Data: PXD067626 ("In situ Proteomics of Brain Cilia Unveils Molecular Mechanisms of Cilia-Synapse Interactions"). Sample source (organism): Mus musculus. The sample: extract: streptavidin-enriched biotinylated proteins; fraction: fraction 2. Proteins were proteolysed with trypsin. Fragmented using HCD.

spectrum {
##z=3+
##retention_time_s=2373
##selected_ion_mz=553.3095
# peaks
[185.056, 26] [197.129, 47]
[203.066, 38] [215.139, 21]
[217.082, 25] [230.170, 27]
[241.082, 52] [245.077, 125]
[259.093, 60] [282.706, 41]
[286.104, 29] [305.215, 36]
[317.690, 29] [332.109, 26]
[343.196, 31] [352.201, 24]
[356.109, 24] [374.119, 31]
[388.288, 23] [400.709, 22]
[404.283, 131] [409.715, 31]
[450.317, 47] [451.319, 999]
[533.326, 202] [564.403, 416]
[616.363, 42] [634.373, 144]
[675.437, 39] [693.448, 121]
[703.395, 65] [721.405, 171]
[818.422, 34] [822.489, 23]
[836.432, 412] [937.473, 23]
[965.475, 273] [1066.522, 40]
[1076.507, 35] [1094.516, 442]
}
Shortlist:
  [+304.2071]-VETSDEEIK[+304.2071] [0.99]
Formula: C59[13C]14H122N12[15N]4O26 | Mass error: -0.0 ppm | Matched intensity: 93% | Species: Mus musculus | Residues the ladder does not order: none
Assignments: [(451.319, "y(1)"), (1094.516, "b(7)"), (564.403, "y(2)"), (836.432, "b(5)"), (965.475, "b(6)"), (533.326, "b(2)"), (721.405, "b(4)"), (634.373, "b(3)"), (404.283, "b(1)"), (245.077, "internal DE"), (693.448, "y(3)"), (703.395, "b(4)-H2O"), (259.093, "internal EE"), (241.082, "internal EE-H2O"), (616.363, "b(3)-H2O"), (282.706, "y(2)(2+)"), (1066.522, "a(7)"), (675.437, "y(3)-H2O"), (203.066, "internal SD"), (305.215, "whole tag"), (1076.507, "b(7)-H2O"), (818.422, "b(5)-H2O"), (374.119, "internal DEE"), (332.109, "internal SDE"), (185.056, "internal SD-H2O"), (217.082, "internal DE-CO"), (356.109, "internal DEE-H2O"), (822.489, "y(4)"), (937.473, "a(6)")]